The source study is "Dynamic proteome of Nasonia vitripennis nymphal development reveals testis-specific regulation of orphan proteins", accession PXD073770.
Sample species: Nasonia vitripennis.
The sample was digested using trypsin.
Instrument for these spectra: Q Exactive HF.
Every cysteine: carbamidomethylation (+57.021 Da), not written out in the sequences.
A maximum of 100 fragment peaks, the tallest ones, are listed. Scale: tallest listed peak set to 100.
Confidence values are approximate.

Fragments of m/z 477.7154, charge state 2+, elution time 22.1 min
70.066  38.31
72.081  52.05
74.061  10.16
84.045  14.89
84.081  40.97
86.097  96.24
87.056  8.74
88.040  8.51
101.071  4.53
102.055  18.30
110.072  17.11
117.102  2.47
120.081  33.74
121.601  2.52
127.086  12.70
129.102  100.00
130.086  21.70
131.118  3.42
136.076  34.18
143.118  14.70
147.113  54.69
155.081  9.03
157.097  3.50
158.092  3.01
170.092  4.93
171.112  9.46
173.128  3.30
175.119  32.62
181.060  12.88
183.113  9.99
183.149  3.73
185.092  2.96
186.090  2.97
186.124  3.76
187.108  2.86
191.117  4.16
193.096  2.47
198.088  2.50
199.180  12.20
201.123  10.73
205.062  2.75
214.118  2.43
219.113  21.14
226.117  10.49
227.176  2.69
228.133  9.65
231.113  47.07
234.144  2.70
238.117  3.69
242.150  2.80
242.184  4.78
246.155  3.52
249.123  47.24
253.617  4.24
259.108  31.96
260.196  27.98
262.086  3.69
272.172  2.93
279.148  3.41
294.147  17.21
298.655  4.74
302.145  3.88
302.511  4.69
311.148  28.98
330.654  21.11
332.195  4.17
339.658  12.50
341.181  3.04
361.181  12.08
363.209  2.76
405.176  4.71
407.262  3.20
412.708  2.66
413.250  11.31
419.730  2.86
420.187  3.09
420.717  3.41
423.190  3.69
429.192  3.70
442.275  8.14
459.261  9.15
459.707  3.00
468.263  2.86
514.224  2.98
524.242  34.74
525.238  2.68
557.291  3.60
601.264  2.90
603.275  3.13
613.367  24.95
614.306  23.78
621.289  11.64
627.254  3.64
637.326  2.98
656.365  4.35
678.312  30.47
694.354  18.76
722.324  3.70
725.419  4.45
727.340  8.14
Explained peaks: y1 +K = 147.113, y2 +M(+15.99) = 294.147, y3 +E = 423.190, y4 +T = 524.242, y5 +P = 621.289, y5^2 = 311.148, y6 +G = 678.312, y6^2 = 339.658, y1-18 = 129.102, y1-17 = 130.086, y3-18 = 405.176, y4-18^2 = 253.617, y5-64 = 557.291, y5-18 = 603.275, y5-64^2 = 279.148, y5-18^2 = 302.145, y6-18^2 = 330.654, b2-18 = 259.108, b5-18 = 514.224, a1 = 102.055, a2 = 249.123, imm(P) = 70.066, imm(T) = 74.061, imm(E-18) = 84.045, imm(K-17) = 84.081, imm(F) = 120.081
Peptide candidates: {"EFGPTEM(+15.99)K": "confident, 99%"}
Mods: oxidation on M7
Molecular formula: C41H63N9O15S
Monoisotopic mass: 953.4164 Da
Share of listed intensity explained: 45%
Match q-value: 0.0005
Source protein: Fatty acid-binding protein, muscle (100120312, A0A7M7G8K8)
Position in protein: 107-114
Observed mass: 953.416 Da